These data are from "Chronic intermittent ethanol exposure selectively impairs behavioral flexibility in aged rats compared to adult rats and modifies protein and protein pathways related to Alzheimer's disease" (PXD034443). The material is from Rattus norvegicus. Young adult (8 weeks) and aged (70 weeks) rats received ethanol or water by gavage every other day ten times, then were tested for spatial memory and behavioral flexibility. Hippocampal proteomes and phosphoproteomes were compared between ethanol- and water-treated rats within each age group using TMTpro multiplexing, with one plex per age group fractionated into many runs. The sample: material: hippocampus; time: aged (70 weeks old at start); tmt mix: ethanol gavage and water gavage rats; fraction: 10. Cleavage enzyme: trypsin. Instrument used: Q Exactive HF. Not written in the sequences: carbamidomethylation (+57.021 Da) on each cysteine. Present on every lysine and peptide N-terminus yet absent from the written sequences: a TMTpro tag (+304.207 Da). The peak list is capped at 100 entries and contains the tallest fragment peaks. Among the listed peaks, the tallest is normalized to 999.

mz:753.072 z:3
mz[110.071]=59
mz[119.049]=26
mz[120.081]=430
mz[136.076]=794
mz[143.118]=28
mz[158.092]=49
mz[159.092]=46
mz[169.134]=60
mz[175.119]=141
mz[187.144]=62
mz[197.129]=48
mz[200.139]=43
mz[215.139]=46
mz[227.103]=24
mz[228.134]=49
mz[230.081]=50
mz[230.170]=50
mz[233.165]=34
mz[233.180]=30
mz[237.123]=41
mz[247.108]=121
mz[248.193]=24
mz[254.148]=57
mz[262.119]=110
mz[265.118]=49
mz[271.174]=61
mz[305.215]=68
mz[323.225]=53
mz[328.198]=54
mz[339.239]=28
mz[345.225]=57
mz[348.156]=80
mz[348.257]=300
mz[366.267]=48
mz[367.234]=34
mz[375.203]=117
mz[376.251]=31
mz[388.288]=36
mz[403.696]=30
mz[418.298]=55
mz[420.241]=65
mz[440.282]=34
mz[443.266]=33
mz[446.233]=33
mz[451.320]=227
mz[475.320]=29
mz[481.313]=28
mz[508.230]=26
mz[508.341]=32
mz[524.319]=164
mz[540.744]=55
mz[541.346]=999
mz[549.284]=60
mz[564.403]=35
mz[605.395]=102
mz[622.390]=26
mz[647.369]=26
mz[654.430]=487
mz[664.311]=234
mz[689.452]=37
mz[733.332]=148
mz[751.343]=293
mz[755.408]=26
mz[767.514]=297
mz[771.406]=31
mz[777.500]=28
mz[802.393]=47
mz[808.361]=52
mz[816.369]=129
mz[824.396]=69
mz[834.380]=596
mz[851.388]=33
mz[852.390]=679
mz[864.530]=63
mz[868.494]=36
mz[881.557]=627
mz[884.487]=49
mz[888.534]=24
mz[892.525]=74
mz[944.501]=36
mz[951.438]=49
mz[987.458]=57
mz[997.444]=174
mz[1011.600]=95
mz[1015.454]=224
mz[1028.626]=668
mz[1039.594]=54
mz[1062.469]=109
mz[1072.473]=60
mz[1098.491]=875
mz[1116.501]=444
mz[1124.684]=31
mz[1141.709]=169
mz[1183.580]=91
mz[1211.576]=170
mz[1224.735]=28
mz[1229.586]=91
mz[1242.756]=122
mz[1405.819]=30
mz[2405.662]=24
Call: DEDSTYTLFNLIPVGLR 99%
Share of listed intensity explained: 79%
Backbone bonds with an ion: 14 of 16
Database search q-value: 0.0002
Precursor neutral mass: 2256.194 Da
Residues the ladder does not order: P13-V14, G15-L16
Peak labels: {"120.081": "Imm-F", "136.076": "Imm-Y", "158.092": "y1-NH3", "169.134": "int. PV-CO", "175.119": "y1", "187.144": "int. TL-CO", "197.129": "int. PV", "200.139": "int. NL-CO", "215.139": "int. TL", "228.134": "int. NL", "237.123": "int. TY-CO", "247.108": "int. TY-H2O", "254.148": "int. PVG", "262.119": "int. FN", "265.118": "int. TY", "271.174": "y5^2", "305.215": "whole tag", "328.198": "y3-NH3", "345.225": "y3", "367.234": "int. IPVG", "375.203": "int. LFN", "420.241": "b1", "524.319": "y5-NH3", "541.346": "y5", "549.284": "b2", "654.430": "y6", "664.311": "b3", "733.332": "b4-H2O", "751.343": "b4", "767.514": "y7", "824.396": "a5", "834.380": "b5-H2O", "852.390": "b5", "864.530": "y8-NH3", "881.557": "y8", "987.458": "a6", "997.444": "b6-H2O", "1011.600": "y9-NH3", "1015.454": "b6", "1028.626": "y9", "1098.491": "b7-H2O", "1116.501": "b7", "1124.684": "y10-NH3", "1141.709": "y10", "1211.576": "b8-H2O", "1229.586": "b8", "1242.756": "y11", "1405.819": "y12"}